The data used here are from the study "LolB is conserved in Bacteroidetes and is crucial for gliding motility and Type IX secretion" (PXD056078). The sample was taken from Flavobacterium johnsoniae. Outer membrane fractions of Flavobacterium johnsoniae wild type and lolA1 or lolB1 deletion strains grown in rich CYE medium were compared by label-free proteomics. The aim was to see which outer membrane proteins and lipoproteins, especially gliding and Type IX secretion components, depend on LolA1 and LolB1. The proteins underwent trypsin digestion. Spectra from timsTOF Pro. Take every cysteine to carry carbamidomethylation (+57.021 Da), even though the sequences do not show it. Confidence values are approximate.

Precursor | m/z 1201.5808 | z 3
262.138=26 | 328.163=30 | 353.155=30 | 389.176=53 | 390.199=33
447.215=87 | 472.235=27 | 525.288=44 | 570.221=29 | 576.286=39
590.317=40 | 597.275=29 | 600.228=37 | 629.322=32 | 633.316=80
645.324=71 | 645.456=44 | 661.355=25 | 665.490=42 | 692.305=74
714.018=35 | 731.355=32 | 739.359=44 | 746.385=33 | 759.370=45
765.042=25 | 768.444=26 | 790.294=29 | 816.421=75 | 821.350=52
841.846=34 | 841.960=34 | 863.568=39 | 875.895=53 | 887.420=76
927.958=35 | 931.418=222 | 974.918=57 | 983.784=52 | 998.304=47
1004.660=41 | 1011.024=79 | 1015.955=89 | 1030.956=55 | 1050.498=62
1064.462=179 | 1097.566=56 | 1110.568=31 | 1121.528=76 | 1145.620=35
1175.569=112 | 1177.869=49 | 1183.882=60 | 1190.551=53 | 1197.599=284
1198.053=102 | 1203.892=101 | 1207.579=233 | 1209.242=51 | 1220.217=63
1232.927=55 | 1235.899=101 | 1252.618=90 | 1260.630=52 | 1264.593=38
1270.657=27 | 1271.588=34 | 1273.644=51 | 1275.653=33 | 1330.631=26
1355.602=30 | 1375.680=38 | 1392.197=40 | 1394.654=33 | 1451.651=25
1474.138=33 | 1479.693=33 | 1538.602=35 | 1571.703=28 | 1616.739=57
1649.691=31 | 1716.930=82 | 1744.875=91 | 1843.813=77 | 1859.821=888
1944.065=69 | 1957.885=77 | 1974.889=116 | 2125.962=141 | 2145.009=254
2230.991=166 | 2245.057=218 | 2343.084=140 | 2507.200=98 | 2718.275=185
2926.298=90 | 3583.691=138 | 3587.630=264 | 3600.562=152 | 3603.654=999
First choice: GATSASGLNQPLYVVDGIPIDNTQQGNAGMWGGADK
Confidence: 90%
Molecular formula: C154H240N44O54S
Error: +2.7 ppm
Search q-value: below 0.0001
Protein's organism: Flavobacterium johnsoniae
Measured neutral mass: 3601.721 Da
Interpreted peaks: 262.138 y2; 390.199 y4; 447.215 y5; 821.350 y8; 1649.691 y16; 1859.821 y18; 2145.009 y21; 2343.084 y23; 1479.693 y28²⁺; 645.324 b8; 759.370 b9; 887.420 b10; 1097.566 b12; 1260.630 b13; 1064.462 y21-NH3²⁺